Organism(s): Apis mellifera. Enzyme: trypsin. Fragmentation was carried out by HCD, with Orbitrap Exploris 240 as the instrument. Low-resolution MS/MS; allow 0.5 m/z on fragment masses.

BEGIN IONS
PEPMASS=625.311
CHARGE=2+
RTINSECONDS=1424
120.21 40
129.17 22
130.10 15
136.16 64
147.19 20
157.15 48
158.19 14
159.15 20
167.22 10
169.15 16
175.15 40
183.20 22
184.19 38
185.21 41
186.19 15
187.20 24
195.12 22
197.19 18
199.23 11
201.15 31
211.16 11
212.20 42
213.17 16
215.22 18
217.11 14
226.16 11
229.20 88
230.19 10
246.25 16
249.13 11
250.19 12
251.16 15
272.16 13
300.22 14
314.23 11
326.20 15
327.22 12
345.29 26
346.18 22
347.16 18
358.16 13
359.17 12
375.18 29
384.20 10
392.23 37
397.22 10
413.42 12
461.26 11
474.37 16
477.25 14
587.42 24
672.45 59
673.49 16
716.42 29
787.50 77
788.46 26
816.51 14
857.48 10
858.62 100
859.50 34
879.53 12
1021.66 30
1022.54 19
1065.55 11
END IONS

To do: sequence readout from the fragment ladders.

Precursor record: m/z 625.311 | charge 2+ | neutral mass 1248.607 Da.

y ladder from the C-terminus, baseline water + proton = 19.018:
y1 175.15: +156.13 = R
y3 345.29: +170.14 = a gap that may be A + V, or G + L/I (this step gives no order)
y4 474.37: +129.08 = E
y5 587.42: +113.05 = L/I
y6 716.42: +129.00 = E
y7 787.50: +71.08 = A
y8 858.62: +71.12 = A
y9 1021.66: +163.04 = Y
From the last y ion to the whole peptide (MH+): 227.95 = a gap that may be D + L/I, or E + V, or M + P, or N + N (this step gives no order)

With a proton (1.007) as the starting point, the b ladder from the N-terminus reads:
b2 229.20: +228.19 = a gap that may be D + L/I, or E + V, or M + P, or N + N (this step gives no order)
b3 392.23: +163.03 = Y

Combined: (228.19 Da)YAAELE(170.14 Da)R. These steps give only the mass of each gap. Read L as L or I.

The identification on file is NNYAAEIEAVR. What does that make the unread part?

Gap 228.19 -> NN (228.086)
Gap 170.14 -> AV (170.106)
Peptide mass: 1248.610 Da (calculated).

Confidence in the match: high
What each peak is: 136.16 is imm(Y), 157.15 is y1-18, 175.15 is y1, 201.15 is a2, 211.16 is b2-18, 212.20 is b2-17, 229.20 is b2, 345.29 is y3, 375.18 is b3-17, 392.23 is b3, 474.37 is y4, 587.42 is y5, 716.42 is y6, 787.50 is y7, 788.46 is y7 isotope, 858.62 is y8, 859.50 is y8 isotope, 1021.66 is y9, 1022.54 is y9 isotope